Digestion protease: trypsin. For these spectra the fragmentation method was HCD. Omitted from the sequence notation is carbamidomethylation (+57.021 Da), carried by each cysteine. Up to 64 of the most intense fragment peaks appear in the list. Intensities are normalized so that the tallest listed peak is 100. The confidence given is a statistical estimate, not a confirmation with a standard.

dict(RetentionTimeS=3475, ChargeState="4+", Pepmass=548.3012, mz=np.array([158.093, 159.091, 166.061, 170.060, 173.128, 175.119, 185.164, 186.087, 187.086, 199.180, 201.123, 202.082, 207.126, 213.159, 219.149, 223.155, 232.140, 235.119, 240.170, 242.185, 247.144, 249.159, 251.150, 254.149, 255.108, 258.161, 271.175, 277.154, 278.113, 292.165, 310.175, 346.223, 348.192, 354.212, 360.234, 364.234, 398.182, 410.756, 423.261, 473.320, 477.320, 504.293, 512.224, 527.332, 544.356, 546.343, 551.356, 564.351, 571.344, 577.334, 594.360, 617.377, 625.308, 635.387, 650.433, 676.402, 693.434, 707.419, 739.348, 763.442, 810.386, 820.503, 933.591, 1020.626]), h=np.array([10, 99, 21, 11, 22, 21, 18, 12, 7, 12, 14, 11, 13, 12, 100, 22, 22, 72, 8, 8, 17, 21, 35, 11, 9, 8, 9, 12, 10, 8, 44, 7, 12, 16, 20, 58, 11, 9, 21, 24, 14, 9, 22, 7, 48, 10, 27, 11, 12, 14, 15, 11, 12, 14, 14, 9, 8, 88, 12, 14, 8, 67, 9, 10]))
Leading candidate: FVPHYNLNANSIIYALKGR
How sure: 50%
Other possibilities: FVPHYNLNANSILYALKGR - 50%
Neutral mass: 2189.176 Da
Ion assignments (best match):
  158.093 y1-NH3
  175.119 y1
  219.149 a2
  232.140 y2
  247.144 b2
  348.192 internal-IYA
  354.212 y6^2
  360.234 y3
  398.182 internal-PHY
  410.756 y7^2
  473.320 y4
  512.224 internal-PHYN
  527.332 y5-NH3
  544.356 y5
  625.308 internal-PHYNL
  707.419 y6
  739.348 internal-PHYNLN
  820.503 y7
  933.591 y8
  1020.626 y9